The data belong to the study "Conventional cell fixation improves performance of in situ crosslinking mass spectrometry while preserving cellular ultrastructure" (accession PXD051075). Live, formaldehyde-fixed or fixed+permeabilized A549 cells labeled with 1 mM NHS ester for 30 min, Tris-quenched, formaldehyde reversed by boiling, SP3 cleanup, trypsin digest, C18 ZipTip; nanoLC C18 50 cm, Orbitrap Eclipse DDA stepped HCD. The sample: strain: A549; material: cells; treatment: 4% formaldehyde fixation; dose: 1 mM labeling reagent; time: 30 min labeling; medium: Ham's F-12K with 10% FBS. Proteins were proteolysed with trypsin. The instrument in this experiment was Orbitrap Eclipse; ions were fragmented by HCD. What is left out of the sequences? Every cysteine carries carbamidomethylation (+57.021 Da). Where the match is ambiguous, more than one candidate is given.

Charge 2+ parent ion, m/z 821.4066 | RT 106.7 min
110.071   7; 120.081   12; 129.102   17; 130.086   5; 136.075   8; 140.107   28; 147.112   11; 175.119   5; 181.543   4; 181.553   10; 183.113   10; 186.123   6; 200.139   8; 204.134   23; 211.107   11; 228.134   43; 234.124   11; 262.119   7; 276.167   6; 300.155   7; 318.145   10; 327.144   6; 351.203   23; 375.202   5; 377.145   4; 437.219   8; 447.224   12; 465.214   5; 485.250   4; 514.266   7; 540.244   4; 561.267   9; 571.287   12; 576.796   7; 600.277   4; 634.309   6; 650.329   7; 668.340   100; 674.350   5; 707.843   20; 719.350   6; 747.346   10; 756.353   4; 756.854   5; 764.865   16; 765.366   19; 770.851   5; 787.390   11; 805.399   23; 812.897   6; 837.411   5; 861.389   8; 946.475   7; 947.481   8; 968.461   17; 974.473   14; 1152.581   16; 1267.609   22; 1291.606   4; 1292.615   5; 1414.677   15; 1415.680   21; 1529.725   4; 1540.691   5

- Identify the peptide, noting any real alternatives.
  INFDK[+56.0262]YHPGYFGK, 90%

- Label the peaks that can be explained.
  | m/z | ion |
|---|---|
| 110.07 | immonium H |
| 120.08 | immonium F |
| 129.10 | y1-18 |
| 130.09 | y1-17 |
| 136.08 | immonium Y |
| 147.11 | y1 |
| 186.12 | y2-18 |
| 200.14 | a2 |
| 204.13 | y2 |
| 211.11 | b2-17 |
| 228.13 | b2 |
| 234.12 | NF-28 internal |
| 262.12 | NF internal |
| 300.16 | DK[+56.0262] internal |
| 318.15 | PGY internal |
| 351.20 | y3 |
| 375.20 | b3 |
| 377.15 | NFD internal |
| 447.22 | FDK[+56.0262] internal |
| 465.21 | PGYF internal |
| 485.25 | K[+56.0262]YH internal |
| 514.27 | y4 |
| 561.27 | NFDK[+56.0262] internal |
| 571.29 | y5 |
| 576.80 | y9(2+) |
| 600.28 | DK[+56.0262]YH internal |
| 634.31 | y10(2+) |
| 668.34 | y6 |
| 674.35 | b5 |
| 707.84 | y11(2+) |
| 756.35 | y12-17(2+) |
| 756.85 | y12-17(2+) isotope |
| 764.87 | y12(2+) |
| 765.37 | y12(2+) isotope |
| 805.40 | y7 |
| 812.90 | precursor-17(2+) |
| 837.41 | b6 |
| 946.48 | a7 |
| 947.48 | a7 isotope |
| 968.46 | y8 |
| 974.47 | b7 |
| 1152.58 | y9 |
| 1267.61 | y10 |
| 1291.61 | b10 |
| 1292.62 | b10 isotope |
| 1414.68 | y11 |
| 1415.68 | y11 isotope |